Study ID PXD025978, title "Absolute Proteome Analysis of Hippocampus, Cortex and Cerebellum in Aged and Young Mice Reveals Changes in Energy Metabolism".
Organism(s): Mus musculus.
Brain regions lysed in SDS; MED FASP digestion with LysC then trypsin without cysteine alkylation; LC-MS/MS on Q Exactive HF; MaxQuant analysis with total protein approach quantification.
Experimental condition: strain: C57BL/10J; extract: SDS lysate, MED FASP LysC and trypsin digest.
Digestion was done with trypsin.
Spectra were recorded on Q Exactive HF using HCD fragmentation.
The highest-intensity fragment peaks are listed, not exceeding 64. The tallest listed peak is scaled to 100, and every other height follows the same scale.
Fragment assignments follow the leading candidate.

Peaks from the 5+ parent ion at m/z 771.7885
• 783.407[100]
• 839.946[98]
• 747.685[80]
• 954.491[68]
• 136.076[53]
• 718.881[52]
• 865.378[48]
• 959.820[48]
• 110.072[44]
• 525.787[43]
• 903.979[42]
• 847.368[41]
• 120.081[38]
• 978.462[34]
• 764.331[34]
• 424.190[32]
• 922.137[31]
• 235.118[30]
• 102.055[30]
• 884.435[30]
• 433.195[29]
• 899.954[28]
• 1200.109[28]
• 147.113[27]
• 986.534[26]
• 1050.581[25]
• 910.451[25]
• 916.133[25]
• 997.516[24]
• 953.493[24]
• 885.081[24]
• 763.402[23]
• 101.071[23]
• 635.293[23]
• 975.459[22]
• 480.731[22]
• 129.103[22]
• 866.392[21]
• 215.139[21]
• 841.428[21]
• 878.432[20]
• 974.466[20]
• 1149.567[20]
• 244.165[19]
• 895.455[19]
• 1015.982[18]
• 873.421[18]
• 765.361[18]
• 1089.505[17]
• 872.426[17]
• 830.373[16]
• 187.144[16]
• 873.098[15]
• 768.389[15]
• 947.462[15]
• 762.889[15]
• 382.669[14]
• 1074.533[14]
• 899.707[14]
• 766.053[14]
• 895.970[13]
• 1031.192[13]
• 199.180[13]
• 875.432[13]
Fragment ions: y(1) +K at 147.113, y(12)++ at 718.881, y(13)++ +E at 783.407, y(14)++ +I at 839.946, y(15)++ +Q at 903.979, y(16)++ +T at 954.491, y(19)++ +FNE at 1149.567, y(20)++ +T at 1200.109, y(22)+++ +N(deam)H at 884.435, y(23)+++ +L at 922.137, y(24)+++ +L at 959.820, y(25)+++ +I at 997.516, y(26)+++ +T at 1031.192, b(2) +HP at 235.118, b(6) at 635.293, b(7) +E at 764.331, b(7)++ at 382.669, b(8) +T at 865.378, b(8)++ at 433.195, b(9) +I at 978.462, b(17)++ at 974.466, y(1)-H2O at 129.103, y(15)-NH3++ at 895.455, b(8)-H2O at 847.368, b(8)-H2O++ at 424.190, b(9)-H2O++ at 480.731, b(10)-NH3 at 1074.533, b(18)-H2O++ at 1015.982, p-NH3^5 at 768.389, int. TI-CO at 187.144, int. TI at 215.139, Q immonium at 101.071, E immonium at 102.055, H immonium at 110.072, F immonium at 120.081
Possible sequences:
1. HPNGTQETILLN(deam)HTFNETQIEWFRAGSALNRMK 70%
2. HPNGTQETILLNHTFNETQIEWFRAGSALNRMK via the M+1 peak 5%
3. HPNGTQETILLNHTFN(deam)ETQIEWFRAGSALNRMK 5%
From protein: Aconitate hydratase, mitochondrial (Aco2, Q99KI0) | Location: 744-776 | Taxon: Mus musculus | Observed mass: 3853.906 Da